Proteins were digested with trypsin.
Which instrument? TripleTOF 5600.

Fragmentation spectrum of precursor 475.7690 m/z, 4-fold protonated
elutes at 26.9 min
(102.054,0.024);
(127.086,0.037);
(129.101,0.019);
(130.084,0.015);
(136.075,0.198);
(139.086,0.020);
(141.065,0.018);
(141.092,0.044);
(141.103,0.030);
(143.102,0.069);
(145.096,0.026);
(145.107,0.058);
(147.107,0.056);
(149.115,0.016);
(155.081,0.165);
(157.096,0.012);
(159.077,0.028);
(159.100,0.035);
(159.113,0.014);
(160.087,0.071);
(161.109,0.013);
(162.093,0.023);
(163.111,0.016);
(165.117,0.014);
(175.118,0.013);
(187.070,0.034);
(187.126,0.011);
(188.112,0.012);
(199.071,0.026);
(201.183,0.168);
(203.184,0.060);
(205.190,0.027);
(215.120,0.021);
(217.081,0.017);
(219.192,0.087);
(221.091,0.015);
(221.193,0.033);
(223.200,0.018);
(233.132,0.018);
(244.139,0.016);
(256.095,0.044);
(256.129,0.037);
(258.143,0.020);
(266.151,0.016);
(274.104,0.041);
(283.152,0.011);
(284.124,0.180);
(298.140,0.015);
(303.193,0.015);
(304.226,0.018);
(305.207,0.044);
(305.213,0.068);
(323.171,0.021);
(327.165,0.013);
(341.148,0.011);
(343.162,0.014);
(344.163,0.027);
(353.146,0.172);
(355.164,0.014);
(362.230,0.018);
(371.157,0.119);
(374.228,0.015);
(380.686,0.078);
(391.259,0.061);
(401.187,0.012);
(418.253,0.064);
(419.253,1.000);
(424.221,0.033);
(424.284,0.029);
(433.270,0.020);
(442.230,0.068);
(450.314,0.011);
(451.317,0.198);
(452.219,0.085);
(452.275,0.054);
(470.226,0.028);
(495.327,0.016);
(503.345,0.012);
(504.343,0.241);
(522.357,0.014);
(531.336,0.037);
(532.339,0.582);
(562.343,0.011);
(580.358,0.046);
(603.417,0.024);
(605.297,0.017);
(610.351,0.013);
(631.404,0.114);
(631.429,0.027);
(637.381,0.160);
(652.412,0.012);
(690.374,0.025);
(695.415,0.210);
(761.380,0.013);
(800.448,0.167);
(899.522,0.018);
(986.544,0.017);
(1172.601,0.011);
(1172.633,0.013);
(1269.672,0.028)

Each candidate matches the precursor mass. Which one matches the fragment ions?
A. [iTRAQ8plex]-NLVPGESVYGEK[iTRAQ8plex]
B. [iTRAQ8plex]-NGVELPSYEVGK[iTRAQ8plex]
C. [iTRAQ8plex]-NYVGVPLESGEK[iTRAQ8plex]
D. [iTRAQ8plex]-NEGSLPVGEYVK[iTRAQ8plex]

Selected: A, [iTRAQ8plex]-NLVPGESVYGEK[iTRAQ8plex]. For the b and y ions, the match counts are 11 for A, 4 for B, 5 for C and 3 for D.

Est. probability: 99%
Matched peaks:
m/z 451.317: y1
m/z 580.358: y2
m/z 637.381: y3
m/z 800.448: y4
m/z 899.522: y5
m/z 986.544: y6
m/z 1172.601: y8
m/z 1269.672: y9
m/z 419.253: b1
m/z 532.339: b2
m/z 631.404: b3
m/z 562.343: y2-H2O
m/z 391.259: a1
m/z 504.343: a2
m/z 603.417: a3
m/z 127.086: int. PG-CO
m/z 155.081: int. PG
m/z 159.077: int. GE-CO
m/z 187.070: int. GE
m/z 199.071: int. ES-H2O
m/z 217.081: int. ES
m/z 221.091: int. YG
m/z 274.104: int. GES
m/z 284.124: int. PGE
m/z 371.157: int. PGES
m/z 470.226: int. PGESV
m/z 102.054: Imm-E
m/z 136.075: Imm-Y
m/z 305.213: cleaved tag